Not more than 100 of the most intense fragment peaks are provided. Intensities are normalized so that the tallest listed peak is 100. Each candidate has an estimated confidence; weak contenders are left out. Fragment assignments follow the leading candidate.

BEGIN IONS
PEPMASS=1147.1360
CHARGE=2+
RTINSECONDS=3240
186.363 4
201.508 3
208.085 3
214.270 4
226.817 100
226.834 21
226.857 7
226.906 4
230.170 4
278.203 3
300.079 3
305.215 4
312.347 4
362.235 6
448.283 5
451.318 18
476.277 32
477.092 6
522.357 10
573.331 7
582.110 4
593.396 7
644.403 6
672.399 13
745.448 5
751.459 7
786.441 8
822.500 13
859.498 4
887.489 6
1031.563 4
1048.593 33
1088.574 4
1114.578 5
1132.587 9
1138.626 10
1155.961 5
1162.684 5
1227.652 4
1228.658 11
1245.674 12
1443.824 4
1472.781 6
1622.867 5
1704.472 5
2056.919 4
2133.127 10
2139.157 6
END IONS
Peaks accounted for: 451.32 y1 +K(+304.21) | 522.36 y2 +A | 593.40 y3 +A | 751.46 y5 +GT | 822.50 y6 +A | 1048.59 y8 +PE | 362.24 b1 +(+304.21)-G | 476.28 b2 +N | 573.33 b3 +P | 672.40 b4 +V | 786.44 b5 +N | 887.49 b6 +T | 1132.59 b9 +SGT | 1245.67 b10 +L | 1114.58 b9-H2O | 1227.65 b10-H2O | 1228.66 b10-NH3 | 448.28 a2 | 644.40 a4 | 859.50 a6 | 1138.63 parent-NH3 2+ | 305.22 whole tag
Shortlist:
- (+304.21)-GNPVNTSGTLPEAGTAAK(+304.21) (high)
Molecular formula: C86[13C]14H167N23[15N]4O33; Calculated monoisotopic mass: 2292.2571 Da; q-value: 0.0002; Protein: Thiol peroxidase (tpx, Q6MQY7); Residues: 8-25; Neutral mass: 2292.257 Da; Residues the ladder does not order: S7-T9, P11-E12, G14-T15

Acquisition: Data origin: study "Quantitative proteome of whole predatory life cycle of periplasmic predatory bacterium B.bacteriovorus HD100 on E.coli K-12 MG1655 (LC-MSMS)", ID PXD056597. Sample: Bdellovibrio bacteriovorus HD100. Experimental condition: strain: HD100 and K-12 MG1655; material: cell pellet; genotype: wild type; medium: Ca/HEPES buffer. Protease used: trypsin. Spectra from Orbitrap Fusion Lumos.